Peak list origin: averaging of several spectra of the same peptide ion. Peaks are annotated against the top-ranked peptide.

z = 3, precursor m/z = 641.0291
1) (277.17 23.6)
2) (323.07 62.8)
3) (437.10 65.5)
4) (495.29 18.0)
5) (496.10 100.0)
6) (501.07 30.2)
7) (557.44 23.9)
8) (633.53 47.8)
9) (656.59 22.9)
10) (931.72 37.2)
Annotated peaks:
557.44 → y5
633.53 → b14++
656.59 → y6
Sequence: RGVRPSAAAAAADAVVPVSR (about even, 60%)

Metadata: Origin (species): Zea mays. Spectra were acquired by HCD fragmentation. MS2 resolution: low (0.5 m/z tolerance).